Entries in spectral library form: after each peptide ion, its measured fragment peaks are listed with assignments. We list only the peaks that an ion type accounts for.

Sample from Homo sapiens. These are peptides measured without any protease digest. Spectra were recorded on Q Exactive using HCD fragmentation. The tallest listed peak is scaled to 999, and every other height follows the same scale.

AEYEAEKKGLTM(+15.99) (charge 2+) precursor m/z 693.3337
	102.06=93 imm. E
	136.08=579 imm. Y
	166.05=330 y1
	173.09=369 a2
	201.09=628 b2
	265.12=85 internal-EY-CO
	267.10=323 y2
	293.11=266 internal-EY
	364.15=376 b3
	447.24=57 y8++
	493.19=164 b4
	511.76=91 y9++
	551.78=59 b10-NH3++
	565.30=228 y5
	584.29=193 y10-H2O++
	593.30=999 y10++
	649.30=80 y11-NH3++
	657.81=75 y11++
	661.33=853 p-CH4SO++
	684.34=672 p-H2O++
	822.43=240 y7
	893.48=454 y8
	949.46=64 b8
	1022.53=272 y9
	1119.57=86 b10
	1185.57=204 y10
	1220.60=66 b11
Confidence in the match: 99%

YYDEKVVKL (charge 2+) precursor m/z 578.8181
	84.08=133 imm. K-NH3
	86.10=233 imm. L/I
	102.06=26 imm. E
	132.10=151 y1
	136.08=999 imm. Y
	228.17=42 internal-KV
	240.13=27 internal-EK-H2O
	243.17=29 y2-NH3
	258.14=31 internal-EK
	260.20=188 y2
	299.14=644 a2
	327.13=122 b2
	359.26=29 y3
	373.17=30 internal-DEK
	399.68=27 b6++
	415.75=41 y7++
	442.16=61 b3
	458.33=37 y4
	472.24=119 internal-DEKV
	497.29=90 y8++
	569.82=50 p-H2O++
	571.21=31 b4
	586.43=45 y5
	699.29=29 b5
	715.47=76 y6
	780.36=24 b6-H2O
	798.36=120 b6
	812.49=28 y7-H2O
	830.50=359 y7
	897.43=162 b7
	993.56=142 y8
Confidence in the match: 99%

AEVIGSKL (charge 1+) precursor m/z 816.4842
	72.08=243 imm. V
	84.08=320 imm. K-NH3
	86.10=677 imm. L/I
	102.06=89 imm. E
	132.10=216 y1
	201.09=251 b2
	260.20=281 y2
	273.16=186 internal-GSK
	300.16=895 b3
	347.23=177 y3
	386.24=202 y4-H2O
	404.25=613 y4
	413.24=106 b4
	470.26=999 b5
	517.34=496 y5
	557.30=85 b6
	616.41=267 y6
Confidence in the match: 99%

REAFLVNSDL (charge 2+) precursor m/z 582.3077
	84.05=51 imm. E-H2O
	86.10=900 imm. L/I
	87.06=171 imm. N
	102.06=53 imm. E
	120.08=89 imm. F
	132.10=494 y1
	174.09=64 internal-NS-CO
	175.07=58 internal-SD-CO
	184.07=114 internal-NS-H2O
	185.06=38 internal-SD-H2O
	202.08=292 internal-NS
	203.07=210 internal-SD
	214.12=109 internal-VN
	229.12=60 y2-H2O
	247.13=309 y2
	299.10=103 internal-NSD-H2O
	309.17=33 b5++
	316.15=43 y3-H2O
	317.11=142 internal-NSD
	334.16=100 y3
	357.19=46 b3
	358.71=66 b6++
	416.18=56 internal-VNSD
	430.19=86 y4-H2O
	431.18=59 y4-NH3
	448.20=64 y4
	450.24=42 b8-H2O++
	459.24=84 b8++
	476.26=33 a4
	504.26=235 b4
	589.35=135 a5
	617.34=841 b5
	688.41=237 a6
	716.41=999 b6
	830.45=409 b7
	889.49=82 a8
	899.48=37 b8-H2O
	917.49=174 b8
	1015.48=95 b9-NH3
	1032.51=390 b9
Confidence in the match: 99%